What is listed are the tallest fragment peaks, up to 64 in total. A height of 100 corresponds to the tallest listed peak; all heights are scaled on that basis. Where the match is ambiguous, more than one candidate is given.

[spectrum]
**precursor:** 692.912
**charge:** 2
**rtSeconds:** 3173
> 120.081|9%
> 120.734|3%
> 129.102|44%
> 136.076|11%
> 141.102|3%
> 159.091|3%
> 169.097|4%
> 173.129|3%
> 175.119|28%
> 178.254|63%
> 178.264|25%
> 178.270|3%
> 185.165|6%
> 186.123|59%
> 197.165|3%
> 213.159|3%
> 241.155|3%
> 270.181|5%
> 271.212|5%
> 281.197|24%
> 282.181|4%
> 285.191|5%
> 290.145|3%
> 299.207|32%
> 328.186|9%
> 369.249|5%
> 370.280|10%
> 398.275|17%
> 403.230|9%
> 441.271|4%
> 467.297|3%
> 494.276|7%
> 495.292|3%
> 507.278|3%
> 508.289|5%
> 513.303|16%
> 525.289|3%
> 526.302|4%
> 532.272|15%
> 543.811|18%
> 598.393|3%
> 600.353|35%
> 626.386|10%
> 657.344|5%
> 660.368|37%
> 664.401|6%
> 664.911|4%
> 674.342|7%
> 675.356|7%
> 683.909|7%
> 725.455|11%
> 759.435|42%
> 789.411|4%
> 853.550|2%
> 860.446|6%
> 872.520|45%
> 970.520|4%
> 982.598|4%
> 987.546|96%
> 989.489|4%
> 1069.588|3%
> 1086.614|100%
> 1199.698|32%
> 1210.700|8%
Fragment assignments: 1086.614 y9 | 987.546 y8 | 186.123 b2 | 872.520 y7 | 759.435 y6 | 660.368 y5 | 600.353 y10 2+ | 1199.698 y10 | 299.207 b3 | 175.119 y1 | 281.197 b3-H2O | 543.811 y9 2+ | 398.275 b4 | 513.303 b5 | 532.272 y4 | 725.455 b7 | 626.386 b6 | 370.280 a4 | 328.186 internal IVD | 403.230 y3 | 1210.700 b11 | 494.276 y8 2+ | 683.909 precursor-H2O 2+ | 664.401 y11 2+ | 185.165 internal IV-CO | 271.212 a3 | 169.097 b2-NH3 | 982.598 b9 | 441.271 internal IVDL | 282.181 b3-NH3 | 970.520 y8-NH3 | 213.159 internal IV | 1069.588 y9-NH3 | 290.145 y2 | 495.292 b5-H2O | 598.393 a6 | 853.550 b8
Top candidate: GKIVDLVKELDR
Reliability: 99%
Next best: n/a
Modified residues: none | Elemental formula: C61H109N17O19 | Monoisotopic mass: 1383.8086 Da | Cleavages seen: 11 of 11 | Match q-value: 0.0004 | Organism: Homo sapiens | Residues whose order the peaks leave open: none

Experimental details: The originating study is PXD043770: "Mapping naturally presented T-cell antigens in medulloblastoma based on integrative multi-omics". Sample organism: Homo sapiens. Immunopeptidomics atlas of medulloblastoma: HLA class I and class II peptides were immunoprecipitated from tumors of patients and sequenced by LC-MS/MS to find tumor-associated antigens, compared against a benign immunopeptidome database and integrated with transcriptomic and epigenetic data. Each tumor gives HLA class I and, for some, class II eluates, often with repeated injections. Take into account that no protease digestion was applied to these peptides. The fragmentation method was HCD, and the measurements were made on Orbitrap Fusion Lumos.